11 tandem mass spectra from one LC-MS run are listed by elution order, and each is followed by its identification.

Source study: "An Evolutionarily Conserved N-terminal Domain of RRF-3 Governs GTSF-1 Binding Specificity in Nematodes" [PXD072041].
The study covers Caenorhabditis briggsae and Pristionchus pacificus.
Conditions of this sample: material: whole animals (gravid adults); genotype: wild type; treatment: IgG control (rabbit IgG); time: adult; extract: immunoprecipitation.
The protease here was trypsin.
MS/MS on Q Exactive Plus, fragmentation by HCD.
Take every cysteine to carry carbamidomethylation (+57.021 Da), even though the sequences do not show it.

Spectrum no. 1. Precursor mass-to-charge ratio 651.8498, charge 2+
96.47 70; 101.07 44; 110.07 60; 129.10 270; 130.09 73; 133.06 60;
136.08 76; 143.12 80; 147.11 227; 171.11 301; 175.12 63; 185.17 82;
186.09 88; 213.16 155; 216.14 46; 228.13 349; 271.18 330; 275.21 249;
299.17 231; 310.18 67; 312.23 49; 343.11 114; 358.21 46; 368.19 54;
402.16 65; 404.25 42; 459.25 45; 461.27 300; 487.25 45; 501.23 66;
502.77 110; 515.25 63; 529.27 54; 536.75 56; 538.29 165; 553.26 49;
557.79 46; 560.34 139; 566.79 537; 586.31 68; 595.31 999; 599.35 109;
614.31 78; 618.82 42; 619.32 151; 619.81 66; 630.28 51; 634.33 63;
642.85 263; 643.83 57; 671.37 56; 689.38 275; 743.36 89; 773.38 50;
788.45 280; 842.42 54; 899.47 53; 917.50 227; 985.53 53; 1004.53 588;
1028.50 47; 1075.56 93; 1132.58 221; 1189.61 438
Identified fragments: y1-H2O at 129.10, y1-NH3 at 130.09, a2 at 143.12, y1 at 147.11, b2 at 171.11, int. GGA at 186.09, b3 at 228.13, a4 at 271.18, y2 at 275.21, b4 at 299.17, b5-H2O at 368.19, y3 at 404.25, y8²⁺ at 459.25, y4 at 461.27, a6 at 487.25, y9²⁺ at 502.77, b6 at 515.25, y10-H2O²⁺ at 529.27, y10²⁺ at 538.29, y11-H2O²⁺ at 557.79, y5 at 560.34, y11²⁺ at 566.79, y12-H2O²⁺ at 586.31, y12²⁺ at 595.31, b7 at 614.31, precursor-H2O²⁺ at 642.85, y6-H2O at 671.37, y6 at 689.38, b8 at 743.36, y7 at 788.45, b9 at 842.42, y8-H2O at 899.47, y8 at 917.50, y9 at 1004.53, b11 at 1028.50, y10 at 1075.56, y11 at 1132.58, y12 at 1189.61
Call: IGGASEVEVGEKK (very high, 99%)
Mods: none
Error: +1.8 ppm
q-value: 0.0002

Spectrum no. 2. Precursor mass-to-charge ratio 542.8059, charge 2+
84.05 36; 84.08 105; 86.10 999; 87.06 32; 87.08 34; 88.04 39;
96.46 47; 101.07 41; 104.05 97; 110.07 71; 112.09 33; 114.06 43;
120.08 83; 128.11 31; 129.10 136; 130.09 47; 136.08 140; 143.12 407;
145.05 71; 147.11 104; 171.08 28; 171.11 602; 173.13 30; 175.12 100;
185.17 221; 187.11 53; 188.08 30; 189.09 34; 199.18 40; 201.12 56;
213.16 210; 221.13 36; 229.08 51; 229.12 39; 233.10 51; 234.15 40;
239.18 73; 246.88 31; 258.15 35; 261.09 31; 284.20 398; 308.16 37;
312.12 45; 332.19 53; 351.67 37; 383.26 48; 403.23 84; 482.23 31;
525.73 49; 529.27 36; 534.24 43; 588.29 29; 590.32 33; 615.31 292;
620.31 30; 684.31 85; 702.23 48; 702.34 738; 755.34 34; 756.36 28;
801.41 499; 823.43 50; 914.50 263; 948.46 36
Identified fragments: immonium K-NH3 at 84.08, immonium L/I at 86.10, immonium D at 88.04, y1-H2O at 129.10, y1-NH3 at 130.09, a2 at 143.12, y1 at 147.11, b2 at 171.11, int. VI-CO at 185.17, int. VS at 187.11, y2-NH3 at 201.12, int. VI at 213.16, y3-NH3 at 258.15, b3 at 284.20, y7²⁺ at 308.16, y4 at 332.19, y8²⁺ at 351.67, b4 at 383.26, y5 at 403.23, y7 at 615.31, y8 at 702.34, y9 at 801.41, y10 at 914.50
Call: AVIVSPDAGGAK (high, 90%)
Mods: none
Error: +4.4 ppm
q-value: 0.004

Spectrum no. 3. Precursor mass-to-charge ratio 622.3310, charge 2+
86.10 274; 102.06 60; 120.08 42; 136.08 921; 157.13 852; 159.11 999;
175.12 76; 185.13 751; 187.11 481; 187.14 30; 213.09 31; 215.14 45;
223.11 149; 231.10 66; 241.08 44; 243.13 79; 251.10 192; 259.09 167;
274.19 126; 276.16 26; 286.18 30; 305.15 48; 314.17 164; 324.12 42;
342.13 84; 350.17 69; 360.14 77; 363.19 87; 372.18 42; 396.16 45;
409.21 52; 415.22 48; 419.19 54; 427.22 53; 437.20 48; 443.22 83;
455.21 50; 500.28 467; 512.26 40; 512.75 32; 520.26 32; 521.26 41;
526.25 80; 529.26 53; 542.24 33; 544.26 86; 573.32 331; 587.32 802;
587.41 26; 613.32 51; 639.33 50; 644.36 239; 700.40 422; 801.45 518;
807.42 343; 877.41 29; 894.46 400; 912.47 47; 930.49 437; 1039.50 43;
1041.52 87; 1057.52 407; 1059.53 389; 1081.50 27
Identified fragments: immonium L/I at 86.10, immonium E at 102.06, a2 at 157.13, y1 at 175.12, b2 at 185.13, int. TL-CO at 187.14, int. ET-H2O at 213.09, int. TL at 215.14, int. ET at 231.10, int. EE-H2O at 241.08, int. LE at 243.13, int. EE at 259.09, y2 at 274.19, a3 at 286.18, b3 at 314.17, int. EET-H2O at 342.13, int. EET at 360.14, int. LEE at 372.18, a4 at 415.22, int. LSPE at 427.22, b4 at 443.22, y4 at 500.28, y9-H2O²⁺ at 521.26, b5-H2O at 526.25, b5 at 544.26, y5 at 587.32, precursor-H2O²⁺ at 613.32, b6-H2O at 639.33, y6 at 700.40, y7 at 801.45, y8-H2O at 912.47, y8 at 930.49, y9-H2O at 1041.52, y9 at 1059.53
Call: ALEETLSPEVR (very high, 99%)
Mods: none
Error: +1.5 ppm
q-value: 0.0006
Likely interfering peptide: SVYSYAPISEK/2 at m/z 622.31, with b2 at 187.11, y2 at 276.16, b3 at 350.17, y3 at 363.19, b4 at 437.20, y5 at 573.32, y6 at 644.36, y7 at 807.42, y8 at 894.46, y9 at 1057.52

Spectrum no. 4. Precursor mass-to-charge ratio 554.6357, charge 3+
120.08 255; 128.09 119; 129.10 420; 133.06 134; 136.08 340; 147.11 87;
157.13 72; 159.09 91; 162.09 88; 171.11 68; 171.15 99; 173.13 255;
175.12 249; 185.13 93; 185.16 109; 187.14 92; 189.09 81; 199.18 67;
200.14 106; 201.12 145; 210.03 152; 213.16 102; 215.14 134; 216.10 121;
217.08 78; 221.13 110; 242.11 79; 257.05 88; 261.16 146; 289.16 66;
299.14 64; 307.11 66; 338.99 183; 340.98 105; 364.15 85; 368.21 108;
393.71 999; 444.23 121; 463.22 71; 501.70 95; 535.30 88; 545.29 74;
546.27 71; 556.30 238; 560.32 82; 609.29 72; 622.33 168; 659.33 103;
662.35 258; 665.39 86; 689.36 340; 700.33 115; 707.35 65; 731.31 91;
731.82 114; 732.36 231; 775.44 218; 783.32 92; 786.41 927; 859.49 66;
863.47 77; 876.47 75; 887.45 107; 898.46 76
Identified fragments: immonium F at 120.08, y1 at 175.12, b2 at 200.14, int. PGS at 242.11, int. SEF at 364.15, y7²⁺ at 393.71, y8²⁺ at 444.23, int. SEFV at 463.22, b6 at 662.35, y6 at 689.36, b7 at 775.44, y7 at 786.41, b8 at 876.47, y8 at 887.45
Call: AKSEFVITPGSEQIR (high, 85%)
Mods: none
Error: +4.1 ppm
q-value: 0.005

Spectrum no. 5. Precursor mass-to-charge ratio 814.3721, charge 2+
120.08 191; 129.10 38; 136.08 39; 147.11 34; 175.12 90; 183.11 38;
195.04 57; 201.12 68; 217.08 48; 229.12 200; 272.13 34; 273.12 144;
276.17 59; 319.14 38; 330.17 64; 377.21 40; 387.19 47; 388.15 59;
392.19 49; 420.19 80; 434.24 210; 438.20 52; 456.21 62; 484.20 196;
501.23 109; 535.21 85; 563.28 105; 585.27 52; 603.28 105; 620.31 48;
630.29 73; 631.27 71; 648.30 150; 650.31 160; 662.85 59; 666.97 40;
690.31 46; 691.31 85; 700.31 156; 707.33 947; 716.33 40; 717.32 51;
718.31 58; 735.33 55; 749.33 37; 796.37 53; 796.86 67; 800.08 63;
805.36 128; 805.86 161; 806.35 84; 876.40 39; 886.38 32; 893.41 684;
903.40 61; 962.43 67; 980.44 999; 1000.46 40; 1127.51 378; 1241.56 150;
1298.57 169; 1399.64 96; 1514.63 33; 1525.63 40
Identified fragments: immonium F at 120.08, y1 at 175.12, a2 at 201.12, int. DT at 217.08, b2 at 229.12, int. TGN at 273.12, y2 at 276.17, int. GNF at 319.14, b3 at 330.17, y3 at 377.21, b4 at 387.19, int. DTGN at 388.15, int. TGNF at 420.19, y4 at 434.24, y8-H2O²⁺ at 438.20, b5-NH3 at 484.20, b5 at 501.23, y5 at 563.28, a6 at 620.31, b6-H2O at 630.29, b6-NH3 at 631.27, b6 at 648.30, y6 at 650.31, y13-H2O²⁺ at 691.31, y13²⁺ at 700.31, y7 at 707.33, b7-H2O at 717.32, b7 at 735.33, precursor-H2O²⁺ at 805.36, precursor-NH3²⁺ at 805.86, y8 at 893.41, b8-H2O at 903.40, y9-H2O at 962.43, y9 at 980.44, y10 at 1127.51, y11 at 1241.56, y12 at 1298.57, y13 at 1399.64
Call: LDTGNFSWGSEGTTR (very high, 99%)
Mods: none
Error: +1.4 ppm
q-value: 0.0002

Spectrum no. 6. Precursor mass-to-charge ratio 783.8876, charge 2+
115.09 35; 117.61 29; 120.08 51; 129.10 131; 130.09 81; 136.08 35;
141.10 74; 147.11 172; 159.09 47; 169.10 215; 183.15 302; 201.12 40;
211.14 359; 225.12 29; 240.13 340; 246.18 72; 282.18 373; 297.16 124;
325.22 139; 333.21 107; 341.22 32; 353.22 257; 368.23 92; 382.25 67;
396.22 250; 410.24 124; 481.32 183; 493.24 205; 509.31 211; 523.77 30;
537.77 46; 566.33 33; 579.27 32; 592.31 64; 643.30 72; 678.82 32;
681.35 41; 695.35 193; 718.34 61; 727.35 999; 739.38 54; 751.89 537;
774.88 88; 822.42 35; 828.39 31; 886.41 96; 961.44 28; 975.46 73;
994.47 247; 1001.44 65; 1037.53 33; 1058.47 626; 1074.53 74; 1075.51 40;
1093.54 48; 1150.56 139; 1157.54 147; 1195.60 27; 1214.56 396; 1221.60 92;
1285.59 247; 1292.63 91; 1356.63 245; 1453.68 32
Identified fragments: immonium F at 120.08, y1-H2O at 129.10, y1-NH3 at 130.09, int. PA-CO at 141.10, y1 at 147.11, int. PA at 169.10, a2 at 183.15, b2 at 211.14, int. PAA at 240.13, y2 at 246.18, b3 at 282.18, int. PAAG at 297.16, a4 at 325.22, y3 at 333.21, b4 at 353.22, a5 at 382.25, int. PAAGV at 396.22, b5 at 410.24, a6 at 481.32, y4 at 493.24, b6 at 509.31, b7 at 566.33, y10²⁺ at 579.27, y5 at 592.31, y12²⁺ at 643.30, y13²⁺ at 678.82, b8 at 681.35, y14-CH4SO²⁺ at 695.35, y14-H2O²⁺ at 718.34, y14²⁺ at 727.35, y6 at 739.38, precursor-CH4SO²⁺ at 751.89, precursor-H2O²⁺ at 774.88, y7-CH4SO at 822.42, b9 at 828.39, y7 at 886.41, b10 at 975.46, y9-CH4SO at 994.47, y8 at 1001.44, y9 at 1058.47, b11 at 1074.53, y10-CH4SO at 1093.54, y11-CH4SO at 1150.56, y10 at 1157.54, y11 at 1214.56, y12-CH4SO at 1221.60, y12 at 1285.59, y13-CH4SO at 1292.63, y13 at 1356.63, y14 at 1453.68
Call: LPAAGVGDM[+15.9949]FVCSVK (very high, 99%)
Mods: oxidation on M9
Error: +1.6 ppm
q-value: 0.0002

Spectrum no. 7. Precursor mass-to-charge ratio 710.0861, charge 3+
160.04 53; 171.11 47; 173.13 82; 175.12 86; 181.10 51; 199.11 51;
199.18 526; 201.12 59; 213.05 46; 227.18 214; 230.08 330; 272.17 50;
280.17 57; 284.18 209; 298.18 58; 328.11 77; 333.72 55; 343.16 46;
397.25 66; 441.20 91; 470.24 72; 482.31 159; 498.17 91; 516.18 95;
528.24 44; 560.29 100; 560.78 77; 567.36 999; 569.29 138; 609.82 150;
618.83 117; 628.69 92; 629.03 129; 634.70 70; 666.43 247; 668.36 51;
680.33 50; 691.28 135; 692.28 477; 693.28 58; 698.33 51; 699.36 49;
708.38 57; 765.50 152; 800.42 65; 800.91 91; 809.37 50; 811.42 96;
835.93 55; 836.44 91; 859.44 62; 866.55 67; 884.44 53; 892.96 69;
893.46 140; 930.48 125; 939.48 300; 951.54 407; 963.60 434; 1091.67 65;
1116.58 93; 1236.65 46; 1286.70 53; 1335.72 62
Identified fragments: int. PT-CO at 171.11, int. TV-CO at 173.13, y1 at 175.12, int. PT-H2O at 181.10, int. PT at 199.11, a2 at 199.18, int. TV at 201.12, b2 at 227.18, y2 at 272.17, int. PTV-H2O at 280.17, y5²⁺ at 284.18, int. PTV at 298.18, int. PDD at 328.11, y6²⁺ at 333.72, int. PTVV at 397.25, int. LPDD at 441.20, y9²⁺ at 482.31, y5 at 567.36, int. PDDIK at 569.29, y17³⁺ at 634.70, y6 at 666.43, int. PDDIKE at 698.33, y7 at 765.50, y8 at 866.55, y17²⁺ at 951.54, y9 at 963.60, y10 at 1091.67
Call: LLPDDIKELQPTVVPVVPR (very high, 99%)
Mods: none
Error: +2.9 ppm
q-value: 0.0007

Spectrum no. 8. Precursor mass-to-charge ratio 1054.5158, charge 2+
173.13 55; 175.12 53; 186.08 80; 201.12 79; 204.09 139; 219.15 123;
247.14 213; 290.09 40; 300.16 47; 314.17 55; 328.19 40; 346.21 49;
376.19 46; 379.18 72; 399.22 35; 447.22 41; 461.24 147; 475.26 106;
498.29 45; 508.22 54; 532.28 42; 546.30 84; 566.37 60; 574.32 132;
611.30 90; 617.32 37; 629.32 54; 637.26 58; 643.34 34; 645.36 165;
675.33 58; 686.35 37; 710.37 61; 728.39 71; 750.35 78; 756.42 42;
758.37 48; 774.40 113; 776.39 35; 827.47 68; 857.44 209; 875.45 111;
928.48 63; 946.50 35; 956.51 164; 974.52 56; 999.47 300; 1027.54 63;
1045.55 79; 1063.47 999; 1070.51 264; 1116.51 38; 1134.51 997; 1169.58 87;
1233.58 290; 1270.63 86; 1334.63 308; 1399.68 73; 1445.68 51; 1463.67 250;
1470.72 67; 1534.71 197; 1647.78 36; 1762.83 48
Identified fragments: int. TV-CO at 173.13, y1 at 175.12, int. TV at 201.12, a2 at 219.15, b2 at 247.14, int. DLA at 300.16, int. VVD at 314.17, int. VDL at 328.19, b3 at 346.21, y3 at 379.18, int. VDLA at 399.22, b4 at 461.24, y4 at 508.22, b5 at 574.32, y5 at 637.26, b6 at 645.36, y6-CH4SO at 686.35, y6 at 750.35, b7 at 774.40, b8-H2O at 857.44, b8 at 875.45, b9-H2O at 956.51, b9 at 974.52, y9-CH4SO at 999.47, b10-H2O at 1027.54, y9 at 1063.47, y10-CH4SO at 1070.51, y10-H2O at 1116.51, y10 at 1134.51, y11-CH4SO at 1169.58, y11 at 1233.58, y12-CH4SO at 1270.63, y12 at 1334.63, y13-CH4SO at 1399.68, y13 at 1463.67, y14-CH4SO at 1470.72, y14 at 1534.71, y15 at 1647.78, y16 at 1762.83
Call: FVVDLAETVAPTDIEEGM[+15.9949]R (very high, 99%)
Mods: oxidation on M18
Error: +1.3 ppm
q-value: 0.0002

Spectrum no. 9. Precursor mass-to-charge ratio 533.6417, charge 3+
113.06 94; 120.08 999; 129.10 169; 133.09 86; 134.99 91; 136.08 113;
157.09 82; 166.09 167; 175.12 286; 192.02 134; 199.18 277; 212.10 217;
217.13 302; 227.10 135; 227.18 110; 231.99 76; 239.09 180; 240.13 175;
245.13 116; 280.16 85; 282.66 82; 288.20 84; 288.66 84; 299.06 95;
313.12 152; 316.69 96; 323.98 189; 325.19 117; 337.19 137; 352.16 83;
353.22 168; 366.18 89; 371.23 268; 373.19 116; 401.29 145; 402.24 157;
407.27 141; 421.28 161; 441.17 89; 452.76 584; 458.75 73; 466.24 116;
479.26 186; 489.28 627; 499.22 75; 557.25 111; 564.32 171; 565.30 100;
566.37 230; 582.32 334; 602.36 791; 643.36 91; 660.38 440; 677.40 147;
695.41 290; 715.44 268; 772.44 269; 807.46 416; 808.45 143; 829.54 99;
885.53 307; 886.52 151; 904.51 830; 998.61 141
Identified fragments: immonium F at 120.08, y1 at 175.12, int. LL-CO at 199.18, int. PN at 212.10, int. PF-CO at 217.13, int. LL at 227.18, b2-H2O at 240.13, int. PF at 245.13, b5-H2O²⁺ at 282.66, y2 at 288.20, int. IPN at 325.19, b3-H2O at 353.22, b3 at 371.23, int. PFQ at 373.19, y3 at 401.29, y7²⁺ at 452.76, b5-H2O at 564.32, b5-NH3 at 565.30, b5 at 582.32, y5-NH3 at 643.36, y5 at 660.38, b6-H2O at 677.40, b6 at 695.41, y6 at 807.46, y7 at 904.51
Call: EKIPNIPFQMLLR (very high, 99%)
Mods: none
Error: +1.2 ppm
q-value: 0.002

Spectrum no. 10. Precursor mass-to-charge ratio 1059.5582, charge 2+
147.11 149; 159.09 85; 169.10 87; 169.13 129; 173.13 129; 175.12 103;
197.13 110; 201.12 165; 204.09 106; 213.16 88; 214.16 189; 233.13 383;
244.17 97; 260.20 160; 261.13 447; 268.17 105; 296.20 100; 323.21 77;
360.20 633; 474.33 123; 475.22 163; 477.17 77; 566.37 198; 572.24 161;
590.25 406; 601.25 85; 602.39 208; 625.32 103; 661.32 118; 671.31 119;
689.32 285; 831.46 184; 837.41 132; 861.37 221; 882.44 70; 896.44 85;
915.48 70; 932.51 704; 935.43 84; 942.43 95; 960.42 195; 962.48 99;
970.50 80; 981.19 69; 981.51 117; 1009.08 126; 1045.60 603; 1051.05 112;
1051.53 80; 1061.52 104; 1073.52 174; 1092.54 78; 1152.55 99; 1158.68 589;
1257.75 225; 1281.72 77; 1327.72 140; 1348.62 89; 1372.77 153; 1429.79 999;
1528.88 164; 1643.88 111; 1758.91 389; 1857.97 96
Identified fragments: y1 at 147.11, b2-CH4SO at 197.13, int. LV at 213.16, a2 at 233.13, y2 at 260.20, b2 at 261.13, b3-CH4SO at 296.20, b3 at 360.20, y4 at 474.33, b4 at 475.22, b5-H2O at 572.24, b5 at 590.25, y6 at 602.39, b6-CH4SO at 625.32, a6 at 661.32, b6-H2O at 671.31, b6 at 689.32, y8 at 831.46, b8 at 861.37, b9-CH4SO at 896.44, y9-NH3 at 915.48, y9 at 932.51, b9-H2O at 942.43, b9 at 960.42, y10 at 1045.60, precursor-NH3²⁺ at 1051.05, b10 at 1073.52, y11 at 1158.68, y12 at 1257.75, y13 at 1372.77, y14 at 1429.79, y15 at 1528.88, y16 at 1643.88, y17 at 1758.91, y18 at 1857.97
Call: M[+15.9949]LVDDVGDVIITNDGATILK (very high, 99%)
Mods: oxidation on M1
Error: +4.4 ppm
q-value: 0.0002

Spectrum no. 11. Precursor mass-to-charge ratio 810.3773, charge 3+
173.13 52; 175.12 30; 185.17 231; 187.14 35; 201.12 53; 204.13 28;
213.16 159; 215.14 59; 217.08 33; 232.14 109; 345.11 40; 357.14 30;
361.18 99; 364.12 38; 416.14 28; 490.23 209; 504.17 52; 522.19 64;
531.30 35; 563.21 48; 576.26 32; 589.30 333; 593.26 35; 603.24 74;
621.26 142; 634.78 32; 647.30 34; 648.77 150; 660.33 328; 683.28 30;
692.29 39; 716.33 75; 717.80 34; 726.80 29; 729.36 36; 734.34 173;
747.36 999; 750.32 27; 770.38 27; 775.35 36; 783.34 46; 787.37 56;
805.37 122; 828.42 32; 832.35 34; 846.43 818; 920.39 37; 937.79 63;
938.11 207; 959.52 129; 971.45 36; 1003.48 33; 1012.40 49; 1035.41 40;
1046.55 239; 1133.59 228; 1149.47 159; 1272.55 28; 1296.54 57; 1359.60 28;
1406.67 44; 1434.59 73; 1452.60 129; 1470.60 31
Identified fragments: int. SI-CO at 173.13, y1 at 175.12, int. VL-CO at 185.17, int. SI at 201.12, int. VL at 213.16, int. SE at 217.08, y2 at 232.14, int. DDN at 345.11, b4-H2O at 357.14, y3 at 361.18, int. SEM[+15.9949] at 364.12, int. ADDN at 416.14, y4 at 490.23, b5-H2O at 504.17, b5 at 522.19, y5 at 589.30, a6 at 593.26, b6-H2O at 603.24, b6 at 621.26, y6 at 660.33, b7-H2O at 716.33, y7-H2O at 729.36, b7 at 734.34, y7 at 747.36, b8-H2O at 787.37, b8 at 805.37, y8-H2O at 828.42, y8 at 846.43, y9 at 959.52, y10 at 1046.55, y11 at 1133.59, b11 at 1149.47, b12 at 1296.54, b14-H2O at 1452.60, b14 at 1470.60
Call: SASEM[+15.9949]VLADDNFSSIVSAVEEGR (very high, 99%)
Mods: oxidation on M5
Error: +1.5 ppm
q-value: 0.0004